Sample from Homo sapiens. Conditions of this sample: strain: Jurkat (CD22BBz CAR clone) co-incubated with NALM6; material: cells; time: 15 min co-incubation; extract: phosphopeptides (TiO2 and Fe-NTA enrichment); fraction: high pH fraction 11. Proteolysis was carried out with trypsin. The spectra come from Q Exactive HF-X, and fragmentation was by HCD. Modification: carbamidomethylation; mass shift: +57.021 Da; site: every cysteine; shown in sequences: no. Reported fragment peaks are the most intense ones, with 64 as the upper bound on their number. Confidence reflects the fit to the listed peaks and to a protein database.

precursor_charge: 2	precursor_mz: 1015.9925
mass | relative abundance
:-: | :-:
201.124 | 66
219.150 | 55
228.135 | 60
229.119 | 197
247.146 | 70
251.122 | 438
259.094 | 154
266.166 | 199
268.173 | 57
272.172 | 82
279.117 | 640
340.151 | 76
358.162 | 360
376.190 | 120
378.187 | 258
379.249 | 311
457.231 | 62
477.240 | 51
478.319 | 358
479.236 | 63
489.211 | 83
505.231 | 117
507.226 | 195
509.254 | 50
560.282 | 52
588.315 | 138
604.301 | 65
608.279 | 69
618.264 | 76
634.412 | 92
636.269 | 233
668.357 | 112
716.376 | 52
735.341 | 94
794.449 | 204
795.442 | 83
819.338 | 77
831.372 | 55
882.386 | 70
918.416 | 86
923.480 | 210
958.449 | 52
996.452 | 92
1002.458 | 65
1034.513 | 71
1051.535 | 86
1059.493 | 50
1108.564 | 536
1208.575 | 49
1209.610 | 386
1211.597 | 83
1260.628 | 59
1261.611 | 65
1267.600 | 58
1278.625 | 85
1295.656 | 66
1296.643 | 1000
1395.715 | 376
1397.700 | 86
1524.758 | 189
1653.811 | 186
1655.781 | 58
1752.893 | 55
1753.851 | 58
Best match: MFVEEVSTGQECGVVLDK[Label:2H(4)] - 0.99
PTMs: a SILAC label on K18; Molecular formula: C86H135[2H]4N21O31S2; Theoretical neutral mass: 2029.9638 Da; Matched intensity: 80%; Cleavages seen: 14 of 17; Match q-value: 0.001; Taxon: Homo sapiens
Interpreted peaks: 266.166 y2 | 379.249 y3 | 478.319 y4 | 634.412 y6 | 794.449 y7 | 923.480 y8 | 1051.535 y9 | 1108.564 y10 | 1209.610 y11 | 1296.643 y12 | 1395.715 y13 | 1524.758 y14 | 1653.811 y15 | 279.117 b2 | 378.187 b3 | 507.226 b4 | 636.269 b5 | 735.341 b6 | 1034.513 y9-NH3 | 1278.625 y12-H2O | 489.211 b4-H2O | 618.264 b5-H2O | 251.122 a2 | 479.236 a4 | 608.279 a5 | 201.124 int(VE-CO) | 219.150 int(FV-CO) | 229.119 int(VE) | 247.146 int(FV) | 259.094 int(EE) | 340.151 int(VEE-H2O) | 358.162 int(VEE) | 376.190 int(FVE) | 457.231 int(VEEV) | 505.231 int(FVEE)